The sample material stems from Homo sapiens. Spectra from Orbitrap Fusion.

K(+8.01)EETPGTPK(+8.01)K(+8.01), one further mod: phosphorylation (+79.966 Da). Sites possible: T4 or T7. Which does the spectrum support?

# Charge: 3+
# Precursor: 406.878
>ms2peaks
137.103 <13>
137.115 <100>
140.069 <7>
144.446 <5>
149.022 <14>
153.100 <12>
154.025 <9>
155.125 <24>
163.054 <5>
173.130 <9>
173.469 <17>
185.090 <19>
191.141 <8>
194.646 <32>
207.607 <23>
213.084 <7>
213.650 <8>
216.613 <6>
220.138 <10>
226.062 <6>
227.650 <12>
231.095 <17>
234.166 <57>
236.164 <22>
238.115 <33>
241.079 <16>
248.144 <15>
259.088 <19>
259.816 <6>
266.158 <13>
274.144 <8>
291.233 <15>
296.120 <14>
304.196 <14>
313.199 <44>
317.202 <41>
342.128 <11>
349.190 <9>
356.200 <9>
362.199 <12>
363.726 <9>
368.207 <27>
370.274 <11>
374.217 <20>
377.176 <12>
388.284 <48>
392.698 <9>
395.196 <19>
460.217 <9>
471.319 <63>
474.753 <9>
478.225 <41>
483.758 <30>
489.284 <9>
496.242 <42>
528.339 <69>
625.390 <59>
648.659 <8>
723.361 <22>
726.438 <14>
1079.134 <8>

b4 at 496.242 and y6 at 723.361 can be explained by T7 but not by T4. The modification resides on T7; written in full, K(+8.01)EETPGT(+79.97)PK(+8.01)K(+8.01).

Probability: 0.99
Peak labels: y1-H2O 137.12, y1 155.13, y3(2+) 194.65, internal-ET-H2O 213.08, internal-ET 231.10, internal-PK(+8.01) 234.17, y4-H3PO4(2+) 236.16, internal-EE-H2O 241.08, b2-H2O 248.14, internal-EE 259.09, b2 266.16, y2 291.23, y6-H3PO4(2+) 313.20, y7-H3PO4(2+) 363.73, y3-H2O 370.27, p-H3PO4(3+) 374.22, y3 388.28, b3 395.20, y4-H3PO4 471.32, b9-H3PO4(2+) 483.76, b4 496.24, y5-H3PO4 528.34, y6-H3PO4 625.39, y6 723.36, y7-H3PO4 726.44